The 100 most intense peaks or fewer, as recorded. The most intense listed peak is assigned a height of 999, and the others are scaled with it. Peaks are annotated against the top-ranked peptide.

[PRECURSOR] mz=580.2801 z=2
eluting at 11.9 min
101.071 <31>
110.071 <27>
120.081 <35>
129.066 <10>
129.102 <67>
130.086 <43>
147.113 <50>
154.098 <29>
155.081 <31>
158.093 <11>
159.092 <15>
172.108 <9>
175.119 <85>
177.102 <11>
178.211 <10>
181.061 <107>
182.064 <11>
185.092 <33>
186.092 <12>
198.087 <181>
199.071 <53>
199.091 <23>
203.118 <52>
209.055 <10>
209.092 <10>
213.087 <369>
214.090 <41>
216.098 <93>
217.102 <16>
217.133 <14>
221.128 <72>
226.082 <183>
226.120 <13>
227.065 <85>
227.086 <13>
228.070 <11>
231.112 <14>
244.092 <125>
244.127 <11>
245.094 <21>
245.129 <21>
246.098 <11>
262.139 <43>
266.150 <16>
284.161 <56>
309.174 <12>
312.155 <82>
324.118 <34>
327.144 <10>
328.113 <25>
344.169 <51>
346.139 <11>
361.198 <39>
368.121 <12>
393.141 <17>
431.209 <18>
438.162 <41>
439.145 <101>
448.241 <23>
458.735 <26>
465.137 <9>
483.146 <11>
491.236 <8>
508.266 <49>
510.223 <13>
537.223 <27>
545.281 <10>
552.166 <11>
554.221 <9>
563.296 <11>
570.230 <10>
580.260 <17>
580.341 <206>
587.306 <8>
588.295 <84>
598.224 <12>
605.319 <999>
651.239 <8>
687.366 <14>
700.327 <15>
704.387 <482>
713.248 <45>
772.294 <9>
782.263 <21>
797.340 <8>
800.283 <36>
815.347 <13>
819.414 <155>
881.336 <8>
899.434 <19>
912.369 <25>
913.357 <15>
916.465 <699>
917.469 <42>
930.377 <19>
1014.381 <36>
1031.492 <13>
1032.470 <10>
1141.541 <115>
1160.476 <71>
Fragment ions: 605.319 [y4]; 916.465 [y7]; 704.387 [y5]; 213.087 [int(DP)]; 226.082 [b2-H2O]; 819.414 [y6]; 244.092 [b2]; 439.145 [b4-NH3]; 216.098 [a2]; 175.119 [y1]; 227.065 [b2-NH3]; 588.295 [y4-NH3]; 312.155 [int(PDV)]; 344.169 [y2-NH3]; 508.266 [y3]; 917.469 [y7 13C]; 438.162 [b4-H2O]; 214.090 [int(DP) 13C]; 361.198 [y2]; 120.081 [imm F]; 324.118 [b3-NH3]; 185.092 [int(DP-CO)]; 101.071 [a1]; 458.735 [y7++]; 328.113 [int(DPD)]; 245.094 [b2 13C]; 245.129 [int(PF)]; 899.434 [y7-NH3]; 431.209 [int(PFW)]; 217.102 [a2 13C]; 159.092 [imm W]; 217.133 [int(PF-CO)]; 687.366 [y5-NH3]; 227.086 [b2-H2O 13C]; 1031.492 [y8]; 228.070 [b2-NH3 13C]; 158.093 [y1-NH3]; 587.306 [y4-H2O]; 491.236 [y3-NH3]
Putative peptide: QDPDVPFWR
ID confidence: 0.99
Next best: none
PTMs: none
Formula: C54H74N14O15
Precursor mass error: -0.1 ppm
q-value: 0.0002
Order taken from the database: none

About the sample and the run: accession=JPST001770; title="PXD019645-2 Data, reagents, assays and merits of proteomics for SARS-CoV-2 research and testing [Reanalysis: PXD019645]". enzyme=trypsin. The measurements were made on Orbitrap Fusion Lumos.